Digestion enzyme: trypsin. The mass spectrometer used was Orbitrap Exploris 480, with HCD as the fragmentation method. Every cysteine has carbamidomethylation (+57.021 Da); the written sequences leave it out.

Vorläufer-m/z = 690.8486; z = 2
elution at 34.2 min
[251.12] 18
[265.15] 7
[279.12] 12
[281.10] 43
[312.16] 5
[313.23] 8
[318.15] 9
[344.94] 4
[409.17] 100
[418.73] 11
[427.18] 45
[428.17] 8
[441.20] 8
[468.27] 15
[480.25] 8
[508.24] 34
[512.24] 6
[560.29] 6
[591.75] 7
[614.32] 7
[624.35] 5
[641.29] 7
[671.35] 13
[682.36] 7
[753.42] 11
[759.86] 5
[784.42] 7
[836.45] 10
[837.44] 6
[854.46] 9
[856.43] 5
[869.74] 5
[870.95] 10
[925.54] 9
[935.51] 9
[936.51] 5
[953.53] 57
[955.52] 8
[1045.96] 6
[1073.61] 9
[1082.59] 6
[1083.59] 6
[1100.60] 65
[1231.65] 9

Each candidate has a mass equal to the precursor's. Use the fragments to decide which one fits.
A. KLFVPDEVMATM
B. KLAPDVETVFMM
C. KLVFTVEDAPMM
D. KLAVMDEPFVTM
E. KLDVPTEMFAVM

Choice B, KLAPDVETVFMM.

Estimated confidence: 0.99
Ion assignments: 251.12 internal FM-CO; 279.12 internal FM; 281.10 y2; 312.16 internal PDV; 313.23 b3; 418.73 b8-H2O^2; 428.17 y3; 468.27 b9-H2O^2; 753.42 b7; 836.45 b8-H2O; 837.44 b8-NH3; 854.46 b8; 925.54 a9; 935.51 b9-H2O; 936.51 b9-NH3; 953.53 b9; 1082.59 b10-H2O; 1083.59 b10-NH3; 1100.60 b10; 1231.65 b11